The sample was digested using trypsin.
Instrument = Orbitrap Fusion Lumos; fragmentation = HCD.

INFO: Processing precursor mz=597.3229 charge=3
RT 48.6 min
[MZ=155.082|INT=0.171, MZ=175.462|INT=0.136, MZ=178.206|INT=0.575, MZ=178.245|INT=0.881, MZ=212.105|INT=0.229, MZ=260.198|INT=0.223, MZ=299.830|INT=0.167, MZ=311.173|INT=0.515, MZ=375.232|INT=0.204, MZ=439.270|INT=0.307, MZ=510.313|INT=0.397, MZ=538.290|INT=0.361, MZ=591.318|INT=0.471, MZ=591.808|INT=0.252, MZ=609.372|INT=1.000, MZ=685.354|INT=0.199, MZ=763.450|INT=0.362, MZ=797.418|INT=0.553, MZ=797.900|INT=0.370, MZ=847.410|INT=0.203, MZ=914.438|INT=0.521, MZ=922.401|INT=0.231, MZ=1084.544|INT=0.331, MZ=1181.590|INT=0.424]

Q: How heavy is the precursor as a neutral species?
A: Taking the proton mass 1.00728 off the m/z and then multiplying by 3 gives 1788.947 Da.

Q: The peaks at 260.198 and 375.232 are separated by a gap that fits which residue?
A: The separation is 115.034, consistent with aspartate (D) at residue mass 115.027.

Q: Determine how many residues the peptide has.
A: A total of 16 residues.

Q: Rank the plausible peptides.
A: GLKPNVPGIDNFYDKL (confidence 0.99)

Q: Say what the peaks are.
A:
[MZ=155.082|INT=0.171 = int. PG, MZ=175.462|INT=0.136 = ?, MZ=178.206|INT=0.575 = ?, MZ=178.245|INT=0.881 = ?, MZ=212.105|INT=0.229 = int. PN, MZ=260.198|INT=0.223 = y(2), MZ=299.830|INT=0.167 = ?, MZ=311.173|INT=0.515 = int. PNV, MZ=375.232|INT=0.204 = y(3), MZ=439.270|INT=0.307 = int. KPNV, MZ=510.313|INT=0.397 = b(5), MZ=538.290|INT=0.361 = y(4), MZ=591.318|INT=0.471 = precursor-18^3, MZ=591.808|INT=0.252 = ?, MZ=609.372|INT=1.000 = b(6), MZ=685.354|INT=0.199 = y(5), MZ=763.450|INT=0.362 = b(8), MZ=797.418|INT=0.553 = ?, MZ=797.900|INT=0.370 = ?, MZ=847.410|INT=0.203 = ?, MZ=914.438|INT=0.521 = y(7), MZ=922.401|INT=0.231 = ?, MZ=1084.544|INT=0.331 = y(9), MZ=1181.590|INT=0.424 = y(10)]